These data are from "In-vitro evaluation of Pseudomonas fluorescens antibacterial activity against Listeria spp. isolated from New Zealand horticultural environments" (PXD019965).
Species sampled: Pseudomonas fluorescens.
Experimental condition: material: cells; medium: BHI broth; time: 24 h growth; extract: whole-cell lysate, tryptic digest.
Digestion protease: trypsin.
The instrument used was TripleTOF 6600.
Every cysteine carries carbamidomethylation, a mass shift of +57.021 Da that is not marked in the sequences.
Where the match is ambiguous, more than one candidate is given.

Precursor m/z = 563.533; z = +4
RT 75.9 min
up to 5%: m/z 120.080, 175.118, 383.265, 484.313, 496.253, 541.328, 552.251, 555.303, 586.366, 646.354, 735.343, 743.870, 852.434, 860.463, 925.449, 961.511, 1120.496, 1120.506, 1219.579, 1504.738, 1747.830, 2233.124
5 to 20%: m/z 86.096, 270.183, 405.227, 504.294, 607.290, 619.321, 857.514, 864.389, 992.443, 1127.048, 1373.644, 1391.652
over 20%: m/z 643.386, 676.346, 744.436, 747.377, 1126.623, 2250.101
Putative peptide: ASRYEQEQQVATLAGDVVMR
Chance of being right: 99%
Elemental formula: C94H155N29O33S; Matched intensity: 42%; Bond coverage: 14 of 19; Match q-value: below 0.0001; Order not fixed by the main ion series: A1-E5, V18-M19
Peak identities:
175.118 y1+
405.227 y3+
504.294 y4+
619.321 y5+
676.346 y6+
747.377 y7+
860.463 y8+
961.511 y9+
607.290 b5+
735.343 b6+
864.389 b7+
992.443 b8+
1120.506 b9+
1219.579 b10+
1391.652 b12+
1504.738 b13+
1747.830 b16+
1373.644 b12-H2O+
743.870 b13-H2O++
86.096 imm. L/I